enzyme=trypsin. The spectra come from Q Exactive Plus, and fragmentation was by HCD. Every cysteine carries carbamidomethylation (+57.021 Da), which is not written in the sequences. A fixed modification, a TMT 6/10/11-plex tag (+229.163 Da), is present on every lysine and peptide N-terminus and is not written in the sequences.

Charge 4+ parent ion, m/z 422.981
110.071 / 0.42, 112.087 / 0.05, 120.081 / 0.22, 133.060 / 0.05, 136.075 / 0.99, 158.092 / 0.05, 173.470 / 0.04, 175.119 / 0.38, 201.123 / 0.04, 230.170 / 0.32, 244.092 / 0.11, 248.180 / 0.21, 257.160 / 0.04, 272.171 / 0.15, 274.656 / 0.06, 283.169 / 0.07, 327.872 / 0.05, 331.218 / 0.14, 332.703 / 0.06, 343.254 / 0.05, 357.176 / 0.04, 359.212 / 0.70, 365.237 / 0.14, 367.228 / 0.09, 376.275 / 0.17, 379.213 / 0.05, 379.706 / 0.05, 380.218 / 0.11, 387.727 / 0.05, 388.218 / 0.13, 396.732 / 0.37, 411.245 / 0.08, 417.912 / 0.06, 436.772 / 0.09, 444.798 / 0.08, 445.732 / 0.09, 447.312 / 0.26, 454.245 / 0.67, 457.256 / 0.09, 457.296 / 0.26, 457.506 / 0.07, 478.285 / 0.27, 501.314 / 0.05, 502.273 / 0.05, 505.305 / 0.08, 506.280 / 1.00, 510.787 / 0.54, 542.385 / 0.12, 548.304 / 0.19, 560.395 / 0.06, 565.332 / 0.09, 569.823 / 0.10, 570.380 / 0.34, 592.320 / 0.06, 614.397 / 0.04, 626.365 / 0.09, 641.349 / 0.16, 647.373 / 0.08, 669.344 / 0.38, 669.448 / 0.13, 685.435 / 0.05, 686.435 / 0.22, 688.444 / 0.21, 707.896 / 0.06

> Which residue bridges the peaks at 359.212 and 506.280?
Peak-to-peak difference 147.068; matches phenylalanine (F), residue mass 147.068.

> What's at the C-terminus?
R, arginine.

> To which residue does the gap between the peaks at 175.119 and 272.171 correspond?
Peak-to-peak difference 97.052; matches proline (P), residue mass 97.053.

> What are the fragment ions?
y1: 175.12
y2: 272.17
y4: 565.33
y4(2+): 283.17
y5(2+): 332.70
y6(2+): 396.73
y7(2+): 454.25
y8(2+): 510.79
y9(2+): 592.32
b1: 359.21
b2: 506.28
b3: 669.34
y1-NH3: 158.09
y3-NH3: 411.25
y4-NH3: 548.30
y4-NH3(2+): 274.66
y5-NH3: 647.37
y6-NH3(2+): 388.22
y7-NH3(2+): 445.73
y8-NH3(2+): 502.27
a1: 331.22
a2: 478.29
a3: 641.35
internal DQ: 244.09
internal LDQ: 357.18
Imm-H: 110.07
Imm-R-NH3: 112.09
Imm-F: 120.08
Imm-Y: 136.08
tag ion: 230.17

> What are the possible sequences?
EFYLDQVHRPR, firm, 99%

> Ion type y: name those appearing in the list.
y1, y2, y4, y5, y6, y7, y8 and y9.